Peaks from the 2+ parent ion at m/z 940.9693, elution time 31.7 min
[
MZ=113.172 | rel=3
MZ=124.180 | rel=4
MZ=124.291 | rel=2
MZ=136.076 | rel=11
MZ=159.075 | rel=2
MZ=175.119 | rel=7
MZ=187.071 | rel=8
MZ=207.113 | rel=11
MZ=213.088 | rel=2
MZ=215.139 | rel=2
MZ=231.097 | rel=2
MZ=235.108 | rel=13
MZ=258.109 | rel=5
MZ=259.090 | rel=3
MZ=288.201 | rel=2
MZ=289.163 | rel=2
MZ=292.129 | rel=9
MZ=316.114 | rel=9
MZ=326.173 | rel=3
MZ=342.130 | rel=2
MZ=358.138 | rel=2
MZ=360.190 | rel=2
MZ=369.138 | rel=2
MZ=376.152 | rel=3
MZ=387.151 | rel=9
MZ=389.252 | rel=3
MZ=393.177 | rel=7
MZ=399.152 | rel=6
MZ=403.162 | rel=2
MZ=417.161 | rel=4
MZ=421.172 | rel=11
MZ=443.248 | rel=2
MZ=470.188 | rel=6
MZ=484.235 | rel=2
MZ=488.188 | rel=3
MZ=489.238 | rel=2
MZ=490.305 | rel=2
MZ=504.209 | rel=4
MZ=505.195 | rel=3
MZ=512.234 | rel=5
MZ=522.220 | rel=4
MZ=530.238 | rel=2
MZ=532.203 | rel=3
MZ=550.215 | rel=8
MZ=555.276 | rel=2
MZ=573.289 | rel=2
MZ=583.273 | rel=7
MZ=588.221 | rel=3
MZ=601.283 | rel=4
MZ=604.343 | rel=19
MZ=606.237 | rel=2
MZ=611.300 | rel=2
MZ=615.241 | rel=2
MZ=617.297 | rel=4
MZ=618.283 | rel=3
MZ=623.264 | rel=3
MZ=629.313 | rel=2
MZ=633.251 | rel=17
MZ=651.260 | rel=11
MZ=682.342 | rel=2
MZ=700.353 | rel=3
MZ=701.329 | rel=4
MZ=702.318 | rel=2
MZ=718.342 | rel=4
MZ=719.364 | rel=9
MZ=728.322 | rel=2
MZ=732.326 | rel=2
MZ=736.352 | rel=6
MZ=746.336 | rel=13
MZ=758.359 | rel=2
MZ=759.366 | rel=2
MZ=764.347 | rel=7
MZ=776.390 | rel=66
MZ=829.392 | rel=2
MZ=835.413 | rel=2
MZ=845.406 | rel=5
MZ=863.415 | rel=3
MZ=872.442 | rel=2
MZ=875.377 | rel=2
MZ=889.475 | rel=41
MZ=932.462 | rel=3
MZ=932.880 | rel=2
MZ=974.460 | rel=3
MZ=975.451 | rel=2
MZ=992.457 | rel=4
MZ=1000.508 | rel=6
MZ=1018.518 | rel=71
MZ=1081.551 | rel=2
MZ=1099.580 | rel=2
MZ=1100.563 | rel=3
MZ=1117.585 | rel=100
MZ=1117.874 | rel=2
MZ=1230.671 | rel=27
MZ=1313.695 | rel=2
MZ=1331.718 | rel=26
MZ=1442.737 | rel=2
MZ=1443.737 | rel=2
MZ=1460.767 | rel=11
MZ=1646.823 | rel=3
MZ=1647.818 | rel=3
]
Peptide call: YAGEETIVEIGDNTTIR
P(correct): 99%
Modifications: none | Elemental formula: C80H129N21O31 | Calculated monoisotopic mass: 1879.9163 Da | Mass error: +4.1 ppm | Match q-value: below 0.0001 | Protein: Acyl-(Acyl-carrier-protein)--UDP-N-acetylglucosamine O-acyltransferase (Celly_2967, F0RCQ2) | Species: Cellulophaga lytica | Measured neutral mass: 1879.924 Da | Order not fixed by the main ion series: Y1-A2, N13-T14
What each peak is:
ion	m/z
y1	175.119
y2	288.201
y3	389.252
y5	604.343
y6	719.364
y7	776.390
y8	889.475
y9	1018.518
y10	1117.585
y11	1230.671
y12	1331.718
y13	1460.767
y15	1646.823
b2	235.108
b3	292.129
b4	421.172
b5	550.215
b6	651.260
b7	764.347
b8	863.415
b9	992.457
y7-NH3	759.366
y8-NH3	872.442
y9-H2O	1000.508
y10-H2O	1099.580
y10-NH3	1100.563
y13-NH3	1443.737
b4-H2O	403.162
b5-H2O	532.203
b6-H2O	633.251
b7-H2O	746.336
b8-H2O	845.406
a2	207.113
a4	393.177
a5	522.220
a6	623.264
a7	736.352
parent-NH3++	932.462
internal GE-CO	159.075
internal GE	187.071
internal ET-H2O	213.088
internal TI	215.139
internal ET	231.097
internal AGE	258.109
internal GEE	316.114
internal AGEE	387.151
internal GEET	417.161
internal ETIV	443.248
Y immonium	136.076
y15 isotope	1647.818

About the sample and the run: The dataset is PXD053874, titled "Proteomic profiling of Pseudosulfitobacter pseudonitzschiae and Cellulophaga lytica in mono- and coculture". Organisms in this study: Cellulophaga lytica and Pseudosulfitobacter pseudonitzschiae. Sample conditions: material: cells from agar colonies; medium: RMAR agar (1.2% agar). Proteins were proteolysed with trypsin. The instrument was Orbitrap Exploris 480, and the fragmentation method was HCD.